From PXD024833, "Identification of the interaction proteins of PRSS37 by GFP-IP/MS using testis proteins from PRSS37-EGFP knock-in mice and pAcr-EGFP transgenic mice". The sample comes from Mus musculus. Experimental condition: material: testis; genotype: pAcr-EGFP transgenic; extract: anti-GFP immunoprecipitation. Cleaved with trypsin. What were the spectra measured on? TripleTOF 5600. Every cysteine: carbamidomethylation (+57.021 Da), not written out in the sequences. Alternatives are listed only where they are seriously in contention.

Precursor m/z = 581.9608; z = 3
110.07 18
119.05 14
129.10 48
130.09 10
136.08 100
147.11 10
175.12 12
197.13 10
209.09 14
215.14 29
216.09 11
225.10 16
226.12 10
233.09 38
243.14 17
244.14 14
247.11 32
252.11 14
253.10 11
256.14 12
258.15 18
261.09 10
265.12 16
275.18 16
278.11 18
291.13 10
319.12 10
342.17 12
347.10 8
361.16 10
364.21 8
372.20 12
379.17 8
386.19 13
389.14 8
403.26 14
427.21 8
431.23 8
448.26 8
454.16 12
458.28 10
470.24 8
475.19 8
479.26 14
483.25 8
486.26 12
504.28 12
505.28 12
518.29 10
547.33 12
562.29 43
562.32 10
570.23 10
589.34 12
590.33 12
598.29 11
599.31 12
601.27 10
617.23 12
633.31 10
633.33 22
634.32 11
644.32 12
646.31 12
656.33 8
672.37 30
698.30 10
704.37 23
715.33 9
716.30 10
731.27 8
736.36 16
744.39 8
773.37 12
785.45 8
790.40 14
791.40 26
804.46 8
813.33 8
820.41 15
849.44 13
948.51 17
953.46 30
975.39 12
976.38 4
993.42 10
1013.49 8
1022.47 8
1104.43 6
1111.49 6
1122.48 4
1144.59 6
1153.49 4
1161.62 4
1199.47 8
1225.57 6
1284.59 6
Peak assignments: Imm-Y (136.08), y(1)+ (175.12), b(4)-NH3++ (244.14), y(4)-NH3+ (431.23), b(4)+ (504.28), y(5)+ (505.28), y(6)+ (562.29), y(7)+ (633.33), y(8)+ (704.37), b(7)+ (790.40), y(9)+ (791.40), b(8)+ (953.46)
Shortlist:
1. KFLDASQYSAAGGSSVR | high, 99%
Mods: none; Molecular formula: C75H118N22O26; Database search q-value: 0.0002; Protein: Exocyst complex component 4 (Exoc4, O35382); Location: 241-257